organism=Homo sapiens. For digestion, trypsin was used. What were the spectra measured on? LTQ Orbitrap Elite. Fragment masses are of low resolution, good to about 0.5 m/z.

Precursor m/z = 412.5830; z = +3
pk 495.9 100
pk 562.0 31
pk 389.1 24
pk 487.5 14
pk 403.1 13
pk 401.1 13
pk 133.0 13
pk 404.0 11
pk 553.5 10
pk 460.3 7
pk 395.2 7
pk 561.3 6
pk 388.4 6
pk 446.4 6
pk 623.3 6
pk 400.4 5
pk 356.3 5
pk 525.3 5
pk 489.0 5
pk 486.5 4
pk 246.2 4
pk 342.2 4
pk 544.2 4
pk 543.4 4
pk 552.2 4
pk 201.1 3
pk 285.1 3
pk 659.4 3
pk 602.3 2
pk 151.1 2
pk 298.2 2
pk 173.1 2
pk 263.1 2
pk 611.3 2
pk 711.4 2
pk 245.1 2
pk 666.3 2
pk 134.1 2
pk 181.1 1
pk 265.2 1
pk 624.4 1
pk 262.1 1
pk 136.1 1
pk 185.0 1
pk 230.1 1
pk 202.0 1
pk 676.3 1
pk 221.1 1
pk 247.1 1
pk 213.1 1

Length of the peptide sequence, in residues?
10 amino acid residues.

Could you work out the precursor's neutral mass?
1234.727 Da, obtained as 3 × (m/z − 1.00728).

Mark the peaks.
ion	m/z
y1 +K(+4)	151.1
y4 +LFN	525.3
y4(2+)	263.1
y6(2+) +NH	389.1
y7(2+) +D	446.4
y8(2+) +V	495.9
y9(2+) +K(+4)	562.0
b2 +IK(+4)	246.2
b3(2+) +V	173.1
b4 +D	460.3
b6(2+) +NH	356.3
b9(2+) +LFN	543.4
y3-17	395.2
y2(2+) or y1-18	133.0

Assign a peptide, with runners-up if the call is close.
IK(+4)VDNHLFNK(+4)
Posterior probability: 0.99

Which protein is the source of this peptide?
Phosphatidylinositol 5-phosphate 4-kinase type-2 alpha (PIP4K2A, P48426), residues 72 to 81 (other genes whose proteins hold it: 1).

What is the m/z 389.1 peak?
The signal at m/z 389.1 corresponds to y6(2+), namely the last 6 residues (NHLFNK), charge 2+.

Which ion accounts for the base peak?
The ion at m/z 495.9 is y8(2+), corresponding to the last 8 residues (VDNHLFNK), charge 2+.

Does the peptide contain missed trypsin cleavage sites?
None.